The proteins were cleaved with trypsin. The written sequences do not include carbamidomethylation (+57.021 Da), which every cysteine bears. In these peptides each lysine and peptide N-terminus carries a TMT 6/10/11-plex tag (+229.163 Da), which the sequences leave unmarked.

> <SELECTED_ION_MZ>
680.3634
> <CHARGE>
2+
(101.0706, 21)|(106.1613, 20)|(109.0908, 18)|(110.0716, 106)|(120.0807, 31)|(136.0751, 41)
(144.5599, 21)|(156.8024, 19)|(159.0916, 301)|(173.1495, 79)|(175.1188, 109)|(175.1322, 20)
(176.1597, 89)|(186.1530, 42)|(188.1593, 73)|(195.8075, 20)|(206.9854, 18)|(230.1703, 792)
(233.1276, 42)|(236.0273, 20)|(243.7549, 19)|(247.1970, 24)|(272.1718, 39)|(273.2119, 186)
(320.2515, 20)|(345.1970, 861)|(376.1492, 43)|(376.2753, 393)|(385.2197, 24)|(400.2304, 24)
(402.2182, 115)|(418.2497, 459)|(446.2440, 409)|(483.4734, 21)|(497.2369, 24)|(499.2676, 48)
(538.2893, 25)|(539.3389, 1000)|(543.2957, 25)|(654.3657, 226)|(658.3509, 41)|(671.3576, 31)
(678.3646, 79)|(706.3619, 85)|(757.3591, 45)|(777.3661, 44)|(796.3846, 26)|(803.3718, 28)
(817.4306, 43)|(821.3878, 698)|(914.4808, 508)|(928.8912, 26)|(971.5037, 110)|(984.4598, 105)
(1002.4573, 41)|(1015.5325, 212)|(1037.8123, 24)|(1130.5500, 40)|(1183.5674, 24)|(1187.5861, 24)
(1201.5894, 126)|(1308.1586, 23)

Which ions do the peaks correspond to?
376.2753 [y1 +K], 539.3389 [y2 +Y], 654.3657 [y3 +D], 817.4306 [y4 +Y], 914.4808 [y5 +P], 1015.5325 [y6 +T], 345.1970 [b1 +D], 446.2440 [b2 +T], 543.2957 [b3 +P], 706.3619 [b4 +Y], 821.3878 [b5 +D], 984.4598 [b6 +Y], 499.2676 [y6-H2O++], 803.3718 [b5-H2O], 418.2497 [a2], 678.3646 [a4], 671.3576 [prec-H2O++], 376.1492 [int(PYD)], 136.0751 [immonium Y], 230.1703 [tag ion]

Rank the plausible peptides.
#1 DTPYDYK, secure